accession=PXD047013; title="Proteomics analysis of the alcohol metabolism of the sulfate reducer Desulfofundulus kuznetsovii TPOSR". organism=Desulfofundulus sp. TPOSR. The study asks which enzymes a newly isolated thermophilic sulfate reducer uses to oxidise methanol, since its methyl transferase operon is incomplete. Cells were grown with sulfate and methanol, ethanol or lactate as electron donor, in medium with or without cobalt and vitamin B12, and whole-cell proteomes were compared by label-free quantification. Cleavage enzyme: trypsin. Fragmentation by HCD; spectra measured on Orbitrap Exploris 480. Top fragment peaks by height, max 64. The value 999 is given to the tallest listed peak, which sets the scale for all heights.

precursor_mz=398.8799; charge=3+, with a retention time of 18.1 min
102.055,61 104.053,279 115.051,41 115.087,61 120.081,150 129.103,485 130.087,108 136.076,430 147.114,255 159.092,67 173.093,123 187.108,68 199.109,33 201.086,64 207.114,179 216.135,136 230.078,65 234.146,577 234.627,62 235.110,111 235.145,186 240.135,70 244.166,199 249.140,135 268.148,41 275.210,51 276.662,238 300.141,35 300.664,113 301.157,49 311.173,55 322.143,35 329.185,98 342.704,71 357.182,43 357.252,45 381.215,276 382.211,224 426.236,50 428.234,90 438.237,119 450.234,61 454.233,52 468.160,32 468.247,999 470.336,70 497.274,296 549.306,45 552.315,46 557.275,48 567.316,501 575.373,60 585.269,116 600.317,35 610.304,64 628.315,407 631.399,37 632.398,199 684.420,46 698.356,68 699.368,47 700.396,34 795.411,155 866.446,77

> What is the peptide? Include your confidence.
1. AEKAPMVSFSK, probability 0.99

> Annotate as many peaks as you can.
102.055 is immonium E, 104.053 is immonium M, 120.081 is immonium F, 129.103 is y1-H2O, 130.087 is y1-NH3, 147.114 is y1, 173.093 is a2, 187.108 is VS internal, 201.086 is b2, 207.114 is SF-CO internal, 216.135 is y2-H2O, 234.146 is y2, 234.627 is y4 2+, 235.110 is SF internal, 240.135 is b5-H2O 2+, 249.140 is b5 2+, 300.141 is APM internal, 311.173 is b3-H2O, 322.143 is SFS internal, 329.185 is b3, 381.215 is y3, 382.211 is b4-H2O, 426.236 is EKAP internal, 428.234 is KAPM internal, 450.234 is y4-H2O, 468.247 is y4, 497.274 is b5, 549.306 is y5-H2O, 567.316 is y5, 600.317 is a6, 610.304 is b6-H2O, 628.315 is b6, 698.356 is y6, 795.411 is y7, 866.446 is y8

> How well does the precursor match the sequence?
By calculation the m/z is 398.8778, which means an error of +5.4 ppm.

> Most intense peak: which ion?
The signal at m/z 468.247 corresponds to y4, namely the last 4 residues (SFSK), charge 1+.